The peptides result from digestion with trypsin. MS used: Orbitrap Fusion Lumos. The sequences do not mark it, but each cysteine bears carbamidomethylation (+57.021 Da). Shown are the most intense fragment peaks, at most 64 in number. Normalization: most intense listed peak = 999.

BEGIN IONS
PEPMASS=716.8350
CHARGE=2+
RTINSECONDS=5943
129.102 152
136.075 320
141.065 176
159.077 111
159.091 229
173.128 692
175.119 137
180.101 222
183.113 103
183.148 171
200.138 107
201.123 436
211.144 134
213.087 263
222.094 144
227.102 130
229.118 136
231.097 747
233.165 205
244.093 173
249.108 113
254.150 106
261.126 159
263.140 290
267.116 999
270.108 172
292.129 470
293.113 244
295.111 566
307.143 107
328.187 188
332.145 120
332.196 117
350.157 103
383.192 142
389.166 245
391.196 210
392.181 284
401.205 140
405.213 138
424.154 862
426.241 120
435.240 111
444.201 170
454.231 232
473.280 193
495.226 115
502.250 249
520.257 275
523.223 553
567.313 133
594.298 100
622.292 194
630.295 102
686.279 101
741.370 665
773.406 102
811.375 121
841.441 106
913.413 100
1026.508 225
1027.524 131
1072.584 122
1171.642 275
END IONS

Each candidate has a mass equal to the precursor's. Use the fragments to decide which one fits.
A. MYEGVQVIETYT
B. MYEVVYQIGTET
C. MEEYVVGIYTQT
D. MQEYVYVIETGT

Chosen: B (MYEVVYQIGTET). Compare the matched b and y ions: 2 for A, 8 for B, 0 for C and 3 for D.

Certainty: very high, 99%
Interpreted peaks:
m/z 249.11: y2+
m/z 350.16: y3+
m/z 520.26: y5+
m/z 295.11: b2+
m/z 424.15: b3+
m/z 523.22: b4+
m/z 622.29: b5+
m/z 913.41: b7+
m/z 231.10: y2-H2O+
m/z 332.15: y3-H2O+
m/z 389.17: y4-H2O+
m/z 502.25: y5-H2O+
m/z 267.12: a2+
m/z 495.23: a4+
m/z 594.30: a5+
m/z 328.19: internal-EVV
m/z 391.20: internal-VYQ
m/z 392.18: internal-YEV
m/z 401.21: internal-IGTE
m/z 405.21: internal-YQI
m/z 136.08: imm(Y)